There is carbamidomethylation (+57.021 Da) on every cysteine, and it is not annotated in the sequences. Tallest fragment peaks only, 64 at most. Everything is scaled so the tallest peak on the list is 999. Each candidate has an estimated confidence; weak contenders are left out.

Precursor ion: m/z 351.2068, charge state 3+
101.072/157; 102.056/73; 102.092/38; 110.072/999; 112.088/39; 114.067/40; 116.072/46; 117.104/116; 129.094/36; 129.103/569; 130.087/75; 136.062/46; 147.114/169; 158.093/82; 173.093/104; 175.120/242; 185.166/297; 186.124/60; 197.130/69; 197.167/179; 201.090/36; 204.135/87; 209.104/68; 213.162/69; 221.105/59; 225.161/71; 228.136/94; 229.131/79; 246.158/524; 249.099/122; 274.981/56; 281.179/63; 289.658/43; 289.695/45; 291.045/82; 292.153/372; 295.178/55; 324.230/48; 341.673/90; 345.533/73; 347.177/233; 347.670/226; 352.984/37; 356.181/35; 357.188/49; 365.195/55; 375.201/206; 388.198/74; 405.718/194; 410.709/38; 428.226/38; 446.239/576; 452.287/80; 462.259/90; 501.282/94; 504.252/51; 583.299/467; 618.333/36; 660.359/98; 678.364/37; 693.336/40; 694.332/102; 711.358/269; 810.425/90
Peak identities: 110.072 H immonium, 446.239 y4, 246.158 y2, 583.299 y5, 292.153 y5²⁺, 185.166 int IV-CO, 711.358 y6, 175.120 y1, 347.177 y6-H2O²⁺, 347.670 y6-NH3²⁺, 375.201 y3, 405.718 y7²⁺, 101.072 Q immonium, 173.093 int AE-CO, 694.332 y6-NH3, 228.136 int VQ, 810.425 y7, 462.259 y8²⁺, 158.093 y1-NH3, 452.287 b4-NH3, 229.131 y2-NH3, 102.056 E immonium, 345.533 prec-NH3³⁺, 225.161 b2-NH3, 213.162 int IV, 209.104 int HA, 295.178 b5-NH3²⁺, 365.195 int VQH, 357.188 y3-H2O, 324.230 b3-NH3, 112.088 R-NH3 immonium, 428.226 y4-H2O, 201.090 int AE, 356.181 y6²⁺
Match: KIVQHAEAR
Est. probability: 99%
Chemical formula: C45H78N16O13
Calculated mass: 1050.5934 Da
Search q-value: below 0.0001
Species: Candida albicans
Order taken from the database: none

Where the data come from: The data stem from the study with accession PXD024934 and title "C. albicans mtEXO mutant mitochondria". Species sampled: Candida albicans. Experimental condition: material: isolated mitochondria; extract: FASP trypsin digest. Enzymatic digestion was performed using trypsin. Precursors were fragmented using HCD; instrument: LTQ Orbitrap Elite.